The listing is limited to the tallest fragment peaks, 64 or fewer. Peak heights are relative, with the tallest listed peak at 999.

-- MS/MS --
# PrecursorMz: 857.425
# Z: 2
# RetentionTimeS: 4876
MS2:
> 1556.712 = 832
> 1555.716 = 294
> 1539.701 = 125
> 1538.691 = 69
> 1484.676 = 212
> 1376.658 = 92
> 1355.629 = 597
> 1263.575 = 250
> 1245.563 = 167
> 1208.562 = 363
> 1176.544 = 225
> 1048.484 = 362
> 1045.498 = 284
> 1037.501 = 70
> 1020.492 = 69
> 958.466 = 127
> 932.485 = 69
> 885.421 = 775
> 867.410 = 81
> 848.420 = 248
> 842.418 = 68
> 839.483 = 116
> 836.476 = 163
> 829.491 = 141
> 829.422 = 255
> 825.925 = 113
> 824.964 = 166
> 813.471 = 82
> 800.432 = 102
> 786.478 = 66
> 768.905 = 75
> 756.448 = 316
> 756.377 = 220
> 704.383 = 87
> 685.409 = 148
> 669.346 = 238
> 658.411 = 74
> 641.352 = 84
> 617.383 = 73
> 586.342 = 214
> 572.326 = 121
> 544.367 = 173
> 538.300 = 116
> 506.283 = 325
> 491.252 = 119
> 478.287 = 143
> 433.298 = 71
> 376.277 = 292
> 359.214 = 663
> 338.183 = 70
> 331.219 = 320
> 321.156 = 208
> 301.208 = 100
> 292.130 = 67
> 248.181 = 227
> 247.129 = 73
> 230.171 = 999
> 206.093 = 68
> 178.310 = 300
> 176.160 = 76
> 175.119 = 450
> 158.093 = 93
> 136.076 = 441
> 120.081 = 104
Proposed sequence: [+229.1629]-EFYSEYQSLYR - near certain
Mods: a TMT 6/10/11-plex tag on the N-terminus
Theoretical neutral mass: 1712.8249 Da
Matched intensity: 61%
Bonds covered: 10 of 10
Precursor neutral mass: 1712.835 Da
Residues whose order the peaks leave open: none
Fragment annotation: intact tag (230.171) | b5 (885.421) | b1 (359.214) | y10 (1355.629) | y1 (175.119) | imm. Y (136.076) | y9 (1208.562) | b6 (1048.484) | b2 (506.283) | a1 (331.219) | y8 (1045.498) | y6 (829.422) | b8 (1263.575) | parent-18^2 (848.420) | b3 (669.346) | b7 (1176.544) | b4 (756.377) | y2-17 (321.156) | b8-18 (1245.563) | a2 (478.287) | y7 (958.466) | y4 (538.300) | imm. F (120.081) | y1-17 (158.093) | b9 (1376.658) | a3 (641.352) | b5-18 (867.410) | y2 (338.183) | a6 (1020.492) | int YQ (292.130)

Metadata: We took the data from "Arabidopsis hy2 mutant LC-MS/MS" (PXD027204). The sample is from Arabidopsis thaliana. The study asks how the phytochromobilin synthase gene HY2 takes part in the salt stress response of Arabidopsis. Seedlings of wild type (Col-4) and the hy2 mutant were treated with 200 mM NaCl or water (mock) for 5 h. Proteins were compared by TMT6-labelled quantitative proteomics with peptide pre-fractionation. Conditions of this sample: strain: Col-4; material: seedlings; genotype: wild type; medium: half-strength Murashige and Skoog, 1% sucrose, agar; fraction: 5. Cleavage enzyme: trypsin. The instrument in this experiment was Orbitrap Fusion Lumos; ions were fragmented by HCD.